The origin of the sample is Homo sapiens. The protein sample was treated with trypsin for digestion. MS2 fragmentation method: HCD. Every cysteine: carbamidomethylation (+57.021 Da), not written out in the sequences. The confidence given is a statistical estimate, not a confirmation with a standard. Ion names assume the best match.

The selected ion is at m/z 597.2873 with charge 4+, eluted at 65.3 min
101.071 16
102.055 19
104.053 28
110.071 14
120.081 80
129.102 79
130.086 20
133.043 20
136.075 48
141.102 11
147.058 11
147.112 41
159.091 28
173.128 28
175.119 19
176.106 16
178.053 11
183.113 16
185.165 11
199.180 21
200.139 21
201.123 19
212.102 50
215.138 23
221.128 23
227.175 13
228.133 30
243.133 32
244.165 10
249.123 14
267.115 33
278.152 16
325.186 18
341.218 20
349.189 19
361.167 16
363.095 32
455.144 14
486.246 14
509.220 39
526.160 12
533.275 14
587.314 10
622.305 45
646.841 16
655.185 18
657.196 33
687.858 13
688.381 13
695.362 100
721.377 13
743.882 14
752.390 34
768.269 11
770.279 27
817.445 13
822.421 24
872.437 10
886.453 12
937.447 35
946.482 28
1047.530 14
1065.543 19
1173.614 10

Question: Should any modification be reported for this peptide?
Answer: No, there is none to report.

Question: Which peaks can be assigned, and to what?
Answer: 147.112: y1; 278.152: y2; 349.189: y3; 509.220: y4; 622.305: y5; 721.377: y6; 822.421: y7; 937.447: y8; 1065.543: y9; 533.275: y9++; 646.841: y11++; 695.362: y12++; 752.390: y13++; 455.144: b3; 657.196: b5; 770.279: b6; 129.102: y1-H2O; 130.086: y1-NH3; 1047.530: y9-H2O; 743.882: y13-NH3++; 267.115: a2; 173.128: internal TV-CO; 183.113: internal TV-H2O; 199.180: internal LL-CO; 200.139: internal LN-CO; 201.123: internal TV; 212.102: internal NP; 227.175: internal LL; 228.133: internal LN; 325.186: internal LNP; 341.218: internal LLN; 363.095: internal CSD; 526.160: internal YCSD; 104.053: Imm-M; 133.043: Imm-C(cam); 136.075: Imm-Y

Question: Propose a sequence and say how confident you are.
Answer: MYCSDLLNPNLKDTVICAMK, 99%

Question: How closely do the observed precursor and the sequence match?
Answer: The calculated m/z equals 597.2873; accordingly, the error equals 0.0 ppm.

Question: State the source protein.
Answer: Sperm acrosome membrane-associated protein 3 (SPACA3, Q8IXA5), residues 164 to 183.

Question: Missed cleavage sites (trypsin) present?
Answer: The missed-cleavage count is 1, with no cut after K12.

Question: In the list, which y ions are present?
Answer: y1, y2, y3, y4, y5, y6, y7, y8, y9, y11, y12 and y13.